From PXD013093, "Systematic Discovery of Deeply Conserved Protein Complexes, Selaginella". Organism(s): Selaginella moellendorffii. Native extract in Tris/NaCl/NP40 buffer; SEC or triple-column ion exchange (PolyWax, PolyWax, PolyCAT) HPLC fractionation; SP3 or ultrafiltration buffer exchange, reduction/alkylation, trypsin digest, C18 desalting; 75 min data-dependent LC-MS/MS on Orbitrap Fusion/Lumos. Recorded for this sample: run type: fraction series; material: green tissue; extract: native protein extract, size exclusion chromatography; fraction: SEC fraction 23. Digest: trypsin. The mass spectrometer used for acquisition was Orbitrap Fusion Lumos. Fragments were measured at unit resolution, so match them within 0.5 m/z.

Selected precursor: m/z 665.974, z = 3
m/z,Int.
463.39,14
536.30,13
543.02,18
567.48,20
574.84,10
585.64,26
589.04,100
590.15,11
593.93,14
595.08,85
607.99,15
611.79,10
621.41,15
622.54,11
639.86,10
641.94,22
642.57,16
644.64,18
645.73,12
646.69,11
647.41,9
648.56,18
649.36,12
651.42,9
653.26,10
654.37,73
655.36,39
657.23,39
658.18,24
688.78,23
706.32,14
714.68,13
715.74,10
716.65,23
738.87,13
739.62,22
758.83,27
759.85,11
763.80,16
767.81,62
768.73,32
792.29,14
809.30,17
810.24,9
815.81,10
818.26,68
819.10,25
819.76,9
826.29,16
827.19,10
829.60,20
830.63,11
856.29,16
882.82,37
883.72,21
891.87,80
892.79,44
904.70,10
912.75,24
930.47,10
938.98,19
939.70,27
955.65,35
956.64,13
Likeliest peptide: DVFTGTYKPSADFN[Deamidated]GGYR [95%]
Chemical formula: C90H126N22O30; Monoisotopic mass: 1994.9010 Da; Cleavages seen: 8 of 17; Protein match: etheroleic acid synthase (CYP74J1, D8T6U4); Location: 136-153; Taxon: Selaginella moellendorffii; Measured neutral mass: 1994.900 Da
Peak assignments: 463.39 is b4, 543.02 is y10^2, 567.48 is y5, 595.08 is y16^3, 621.41 is b6, 688.78 is y12^2, 714.68 is y6, 767.81 is y14^2, 818.26 is y15^2, 829.60 is y7, 830.63 is y7 iso1, 891.87 is y16^2, 912.75 is b8